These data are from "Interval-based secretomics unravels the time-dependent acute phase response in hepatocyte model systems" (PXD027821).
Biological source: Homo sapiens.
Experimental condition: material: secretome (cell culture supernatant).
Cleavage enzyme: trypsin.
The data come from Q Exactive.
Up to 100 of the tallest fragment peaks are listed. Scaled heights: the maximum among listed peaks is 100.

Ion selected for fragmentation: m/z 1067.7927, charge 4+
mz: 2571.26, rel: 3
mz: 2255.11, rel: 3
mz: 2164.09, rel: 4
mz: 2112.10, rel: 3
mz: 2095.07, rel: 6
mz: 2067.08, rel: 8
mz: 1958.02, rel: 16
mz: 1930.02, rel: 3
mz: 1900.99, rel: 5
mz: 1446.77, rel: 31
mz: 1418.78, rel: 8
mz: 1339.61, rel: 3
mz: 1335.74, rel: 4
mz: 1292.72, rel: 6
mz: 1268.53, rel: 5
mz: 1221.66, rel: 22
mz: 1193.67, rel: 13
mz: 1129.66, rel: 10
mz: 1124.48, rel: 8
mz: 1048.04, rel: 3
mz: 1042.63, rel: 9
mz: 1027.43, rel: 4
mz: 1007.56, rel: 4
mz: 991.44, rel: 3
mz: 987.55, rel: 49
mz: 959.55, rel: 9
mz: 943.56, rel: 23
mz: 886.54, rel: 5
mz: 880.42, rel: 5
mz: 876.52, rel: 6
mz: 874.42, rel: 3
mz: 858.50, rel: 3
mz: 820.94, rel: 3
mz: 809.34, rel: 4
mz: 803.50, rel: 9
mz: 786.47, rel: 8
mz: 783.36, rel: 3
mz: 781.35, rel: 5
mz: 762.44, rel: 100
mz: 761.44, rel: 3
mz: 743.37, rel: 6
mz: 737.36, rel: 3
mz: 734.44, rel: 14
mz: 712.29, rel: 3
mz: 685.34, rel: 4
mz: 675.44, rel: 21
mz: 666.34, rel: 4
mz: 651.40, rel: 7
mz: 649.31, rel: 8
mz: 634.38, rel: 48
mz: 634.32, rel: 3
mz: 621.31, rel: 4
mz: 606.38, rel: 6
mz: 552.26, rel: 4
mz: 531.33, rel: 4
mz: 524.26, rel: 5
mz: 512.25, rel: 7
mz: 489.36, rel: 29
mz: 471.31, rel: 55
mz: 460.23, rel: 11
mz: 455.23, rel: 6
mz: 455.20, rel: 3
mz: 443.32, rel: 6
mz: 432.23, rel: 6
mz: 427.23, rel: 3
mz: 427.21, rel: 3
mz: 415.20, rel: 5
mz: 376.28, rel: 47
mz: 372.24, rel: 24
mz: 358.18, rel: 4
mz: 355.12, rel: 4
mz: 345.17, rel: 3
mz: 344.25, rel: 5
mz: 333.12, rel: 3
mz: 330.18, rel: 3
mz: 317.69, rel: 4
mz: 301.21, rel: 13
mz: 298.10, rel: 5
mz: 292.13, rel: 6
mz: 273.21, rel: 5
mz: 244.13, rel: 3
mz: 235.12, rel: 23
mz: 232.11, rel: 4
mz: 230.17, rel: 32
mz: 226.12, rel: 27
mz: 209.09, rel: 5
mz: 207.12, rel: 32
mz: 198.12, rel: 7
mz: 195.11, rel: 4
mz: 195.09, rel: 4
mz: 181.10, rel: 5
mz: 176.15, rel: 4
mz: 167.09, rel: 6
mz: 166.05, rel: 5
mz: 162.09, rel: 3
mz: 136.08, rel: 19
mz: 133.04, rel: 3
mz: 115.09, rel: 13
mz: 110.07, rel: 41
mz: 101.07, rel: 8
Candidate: [TMT6plex]-AAVYQPQPHPQPPPYGHC[Carbamidomethyl]VTDSGVVYSVGM[Oxidation]QWLK[TMT6plex] (98%)
Modified residues: a TMT 6/10/11-plex tag on the N-terminus, carbamidomethylation on C18, oxidation on M30 and a TMT 6/10/11-plex tag on K34
Mass error: +0.7 ppm
Bond coverage: 19 of 33
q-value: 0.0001
Organism: Homo sapiens
Precursor neutral mass: 4267.142 Da
Stretches of unproven order: P6-Q7, P8-H9, P10-Q11, P14-Y15, V19-Y26, S27-V28, G29-M30
Annotated peaks: y1 +K[TMT6plex] 376.28, y2 +L 489.36, y3 +W 675.44, y4 +Q 803.50, y6 +GM[Oxidation] 1007.56, y8 +SV 1193.67, b1 +[TMT6plex]-A 301.21, b2 +A 372.24, b3 +V 471.31, b4 +Y 634.38, b5 +Q 762.44, b7 +PQ 987.55, b9 +PH 1221.66, b11 +PQ 1446.77, b13²⁺ +PP 820.94, b15 +PY 1900.99, b16 +G 1958.02, b17 +H 2095.07, b17²⁺ 1048.04, b18 +C[Carbamidomethyl] 2255.11, y4-NH3 786.47, y5-CH4SO 886.54, y6-CH4SO 943.56, y7-CH4SO 1042.63, y8-CH4SO 1129.66, y9-CH4SO 1292.72, a1 273.21, a2 344.25, a3 443.32, a4 606.38, a5 734.44, a7 959.55, a11 1418.78, a16 1930.02, a17 2067.08, int GH-CO 167.09, int GH 195.09, int PP 195.11, int QP-CO 198.12, int PH-CO 207.12, int QP 226.12, int PH 235.12, int SGV 244.13, int YQ 292.13, int HC[Carbamidomethyl] 298.10, int GM[Oxidation]Q 333.12, int GHC[Carbamidomethyl] 355.12, int PPY 358.18, int PPYG 415.20, int PPPY 455.23, int PQPH 460.23, int PPPYG 512.25, int PPYGH 552.26, int PPPYGH 649.31, int PQPHPQ 685.34, int PPYGHC[Carbamidomethyl] 712.29, imm(Q) 101.07, imm(H) 110.07, imm(Y) 136.08, intact tag 230.17